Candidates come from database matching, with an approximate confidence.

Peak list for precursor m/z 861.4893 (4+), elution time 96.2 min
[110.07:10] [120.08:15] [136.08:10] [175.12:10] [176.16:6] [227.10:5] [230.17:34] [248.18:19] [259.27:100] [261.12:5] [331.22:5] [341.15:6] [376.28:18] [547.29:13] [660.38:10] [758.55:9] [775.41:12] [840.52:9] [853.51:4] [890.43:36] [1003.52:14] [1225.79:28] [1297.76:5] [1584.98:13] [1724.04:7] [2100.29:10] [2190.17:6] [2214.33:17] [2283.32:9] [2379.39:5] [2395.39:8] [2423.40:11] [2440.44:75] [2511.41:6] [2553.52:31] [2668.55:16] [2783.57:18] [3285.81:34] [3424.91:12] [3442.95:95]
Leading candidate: [TMT6plex]-TSELN[Deamidated]DIPENFIVRPYVPQLEILK[TMT6plex]R [secure, 99%]
PTMs: a TMT 6/10/11-plex tag on the N-terminus, deamidation on N5 and a TMT 6/10/11-plex tag on K24; Precursor mass error: +0.1 ppm; Explained intensity: 67%; Protein match: Uncharacterized UDP-glucosyltransferase YojK (yojK, O31853); Residues: 273-297; Species: Bacillus subtilis; Order not fixed by the main ion series: S2-E3, P8-E9, F11-R14, P15-V17, P18-E21, I22-K24
Assigned peaks:
imm. F	120.08
imm. Y	136.08
y1	175.12
int(PE)	227.10
tag ion	230.17
int(PY)	261.12
b1	331.22
int(PEN)	341.15
b3	547.29
b4	660.38
y4	758.55
b5	775.41
b6	890.43
b7	1003.52
y8	1225.79
y11	1584.98
y12-NH3	1724.04
y15	2100.29
y16	2214.33
y18-NH3	2423.40
y18	2440.44
y19	2553.52
y20	2668.55
y21	2783.57
precursor	3442.95

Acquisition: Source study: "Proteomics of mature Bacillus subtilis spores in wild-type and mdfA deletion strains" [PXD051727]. Origin (species): Bacillus subtilis PY79. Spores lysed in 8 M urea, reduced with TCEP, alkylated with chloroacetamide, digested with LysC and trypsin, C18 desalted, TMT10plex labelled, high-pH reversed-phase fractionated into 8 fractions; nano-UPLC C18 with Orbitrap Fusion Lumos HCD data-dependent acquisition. Sample details: strain: PY79; material: mature spores; extract: high pH reversed-phase peptide fraction; fraction: 5. Cleaved with trypsin.